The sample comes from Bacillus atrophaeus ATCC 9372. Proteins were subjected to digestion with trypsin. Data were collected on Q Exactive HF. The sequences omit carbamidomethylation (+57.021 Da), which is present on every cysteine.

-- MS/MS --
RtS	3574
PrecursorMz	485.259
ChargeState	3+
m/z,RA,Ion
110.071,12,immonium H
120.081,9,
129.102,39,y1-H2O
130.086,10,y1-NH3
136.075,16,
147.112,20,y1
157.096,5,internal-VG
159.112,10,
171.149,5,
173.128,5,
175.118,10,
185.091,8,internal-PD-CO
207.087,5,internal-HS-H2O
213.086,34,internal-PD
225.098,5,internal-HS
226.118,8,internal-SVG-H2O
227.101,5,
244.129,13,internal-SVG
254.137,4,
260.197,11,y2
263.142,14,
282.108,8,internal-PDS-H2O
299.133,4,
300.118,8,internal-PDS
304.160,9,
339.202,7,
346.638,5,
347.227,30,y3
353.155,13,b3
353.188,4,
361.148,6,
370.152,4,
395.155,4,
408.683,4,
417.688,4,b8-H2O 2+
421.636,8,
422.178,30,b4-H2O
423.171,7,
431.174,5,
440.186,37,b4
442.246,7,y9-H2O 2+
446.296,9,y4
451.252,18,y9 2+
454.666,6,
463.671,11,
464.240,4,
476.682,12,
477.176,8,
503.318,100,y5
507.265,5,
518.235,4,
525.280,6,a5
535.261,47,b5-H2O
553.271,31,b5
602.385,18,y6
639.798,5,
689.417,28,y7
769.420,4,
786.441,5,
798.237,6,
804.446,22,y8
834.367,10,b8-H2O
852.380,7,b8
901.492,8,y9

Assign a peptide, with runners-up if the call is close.
TNHSIPDSVGVSLK - secure, 99%

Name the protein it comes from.
Ribonuclease J (rnj, A0ABN3ZBL5), residues 140 to 153.

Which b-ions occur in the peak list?
b3, b4, b5 and b8.

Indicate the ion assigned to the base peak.
Identity of m/z 503.318: y5 - the last 5 residues (GVSLK), charge 1+.